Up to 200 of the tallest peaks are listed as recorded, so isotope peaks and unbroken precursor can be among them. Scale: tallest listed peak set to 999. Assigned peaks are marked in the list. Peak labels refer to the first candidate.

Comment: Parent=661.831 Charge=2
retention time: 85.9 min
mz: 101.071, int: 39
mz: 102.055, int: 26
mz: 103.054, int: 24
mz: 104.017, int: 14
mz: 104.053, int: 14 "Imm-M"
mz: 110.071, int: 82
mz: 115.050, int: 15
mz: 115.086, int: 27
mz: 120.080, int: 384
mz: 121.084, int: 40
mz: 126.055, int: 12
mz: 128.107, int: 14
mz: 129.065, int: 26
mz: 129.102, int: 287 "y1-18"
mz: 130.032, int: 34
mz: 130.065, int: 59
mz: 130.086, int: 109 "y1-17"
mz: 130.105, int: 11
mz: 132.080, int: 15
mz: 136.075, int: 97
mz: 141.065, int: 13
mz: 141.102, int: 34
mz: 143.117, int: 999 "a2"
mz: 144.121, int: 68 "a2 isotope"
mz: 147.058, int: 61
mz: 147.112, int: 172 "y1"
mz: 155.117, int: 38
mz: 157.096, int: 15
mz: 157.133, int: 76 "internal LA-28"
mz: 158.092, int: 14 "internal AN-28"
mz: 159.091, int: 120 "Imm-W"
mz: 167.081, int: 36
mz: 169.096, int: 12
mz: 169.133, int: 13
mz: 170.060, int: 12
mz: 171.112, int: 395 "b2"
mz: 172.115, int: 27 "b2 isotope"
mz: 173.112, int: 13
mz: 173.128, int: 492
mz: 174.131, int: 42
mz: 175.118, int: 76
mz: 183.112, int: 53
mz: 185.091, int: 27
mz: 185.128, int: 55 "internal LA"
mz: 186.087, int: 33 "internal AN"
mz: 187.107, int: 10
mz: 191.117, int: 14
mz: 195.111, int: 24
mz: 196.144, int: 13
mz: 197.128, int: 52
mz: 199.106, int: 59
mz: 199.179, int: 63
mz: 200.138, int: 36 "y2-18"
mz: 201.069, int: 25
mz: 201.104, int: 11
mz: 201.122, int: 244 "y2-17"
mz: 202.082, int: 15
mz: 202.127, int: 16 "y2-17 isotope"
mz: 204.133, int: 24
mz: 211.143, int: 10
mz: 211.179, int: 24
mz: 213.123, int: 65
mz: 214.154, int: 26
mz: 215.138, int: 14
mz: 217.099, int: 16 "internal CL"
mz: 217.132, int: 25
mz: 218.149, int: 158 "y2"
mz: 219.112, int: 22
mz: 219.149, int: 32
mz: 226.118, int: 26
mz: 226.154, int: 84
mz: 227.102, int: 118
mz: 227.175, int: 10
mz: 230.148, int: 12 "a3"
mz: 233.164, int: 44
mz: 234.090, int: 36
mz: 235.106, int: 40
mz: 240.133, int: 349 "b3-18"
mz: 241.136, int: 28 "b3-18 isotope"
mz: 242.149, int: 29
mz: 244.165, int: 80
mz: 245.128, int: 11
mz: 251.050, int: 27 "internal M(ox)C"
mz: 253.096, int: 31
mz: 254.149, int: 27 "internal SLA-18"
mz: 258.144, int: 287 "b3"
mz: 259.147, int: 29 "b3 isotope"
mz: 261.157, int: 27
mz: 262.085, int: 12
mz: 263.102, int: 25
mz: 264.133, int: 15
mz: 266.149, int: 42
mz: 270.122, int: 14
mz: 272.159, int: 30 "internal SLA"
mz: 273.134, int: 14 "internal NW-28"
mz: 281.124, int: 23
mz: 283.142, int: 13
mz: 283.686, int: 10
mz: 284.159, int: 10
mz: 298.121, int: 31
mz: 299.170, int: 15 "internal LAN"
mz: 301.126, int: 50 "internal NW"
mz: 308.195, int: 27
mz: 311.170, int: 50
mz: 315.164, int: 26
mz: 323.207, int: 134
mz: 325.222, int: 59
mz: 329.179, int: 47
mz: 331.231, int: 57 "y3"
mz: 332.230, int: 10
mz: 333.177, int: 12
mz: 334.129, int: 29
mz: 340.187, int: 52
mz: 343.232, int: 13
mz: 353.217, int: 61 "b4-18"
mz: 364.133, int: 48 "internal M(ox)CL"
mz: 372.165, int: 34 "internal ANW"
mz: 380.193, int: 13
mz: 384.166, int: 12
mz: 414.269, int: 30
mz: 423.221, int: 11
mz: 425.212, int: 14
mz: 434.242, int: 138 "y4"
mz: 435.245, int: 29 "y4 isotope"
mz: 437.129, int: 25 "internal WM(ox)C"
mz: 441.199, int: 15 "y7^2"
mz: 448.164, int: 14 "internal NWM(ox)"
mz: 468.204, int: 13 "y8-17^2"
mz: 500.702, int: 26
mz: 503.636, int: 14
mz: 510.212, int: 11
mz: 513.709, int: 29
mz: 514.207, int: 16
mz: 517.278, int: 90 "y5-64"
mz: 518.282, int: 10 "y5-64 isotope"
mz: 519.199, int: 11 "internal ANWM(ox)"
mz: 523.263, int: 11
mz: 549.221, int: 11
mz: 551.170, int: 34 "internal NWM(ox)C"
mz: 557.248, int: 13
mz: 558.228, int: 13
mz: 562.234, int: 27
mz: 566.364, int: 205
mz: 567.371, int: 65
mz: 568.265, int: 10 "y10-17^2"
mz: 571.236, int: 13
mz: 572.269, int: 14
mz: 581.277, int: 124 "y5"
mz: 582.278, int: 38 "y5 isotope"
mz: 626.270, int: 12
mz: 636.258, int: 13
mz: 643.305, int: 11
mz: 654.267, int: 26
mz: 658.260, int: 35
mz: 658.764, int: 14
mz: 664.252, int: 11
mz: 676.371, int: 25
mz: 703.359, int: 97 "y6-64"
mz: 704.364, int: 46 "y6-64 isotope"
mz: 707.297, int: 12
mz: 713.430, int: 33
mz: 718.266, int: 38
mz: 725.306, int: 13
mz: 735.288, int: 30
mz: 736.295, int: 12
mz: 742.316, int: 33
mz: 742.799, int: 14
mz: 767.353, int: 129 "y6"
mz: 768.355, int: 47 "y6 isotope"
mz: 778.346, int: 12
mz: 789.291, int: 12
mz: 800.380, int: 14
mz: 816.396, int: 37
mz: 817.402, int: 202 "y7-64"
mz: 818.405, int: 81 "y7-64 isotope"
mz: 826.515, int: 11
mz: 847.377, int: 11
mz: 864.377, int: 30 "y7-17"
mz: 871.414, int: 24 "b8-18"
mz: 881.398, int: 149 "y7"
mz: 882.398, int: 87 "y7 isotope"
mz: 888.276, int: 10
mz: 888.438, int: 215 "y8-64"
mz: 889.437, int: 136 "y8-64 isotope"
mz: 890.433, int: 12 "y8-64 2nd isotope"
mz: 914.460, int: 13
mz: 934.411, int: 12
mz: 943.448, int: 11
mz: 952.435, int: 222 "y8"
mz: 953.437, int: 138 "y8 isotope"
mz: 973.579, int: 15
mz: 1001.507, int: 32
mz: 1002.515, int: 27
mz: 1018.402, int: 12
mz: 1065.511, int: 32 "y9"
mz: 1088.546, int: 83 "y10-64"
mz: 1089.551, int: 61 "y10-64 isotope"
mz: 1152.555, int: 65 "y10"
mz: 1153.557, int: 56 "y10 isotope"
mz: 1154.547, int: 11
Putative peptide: GISLANWM(ox)CLAK
Est. probability: 0.99
Chemical formula: C58H95N15O16S2
Monoisotopic mass: 1321.6523 Da
Intensity explained: 58%
Cleavages seen: 10 of 11
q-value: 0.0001
Measured neutral mass: 1321.647 Da

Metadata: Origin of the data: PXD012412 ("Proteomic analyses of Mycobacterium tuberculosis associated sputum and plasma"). Organisms in this study: Mycobacterium tuberculosis and Homo sapiens. The sample: extract: FASP tryptic digest. Digestion: trypsin. Instrument = Q Exactive; fragmentation = HCD.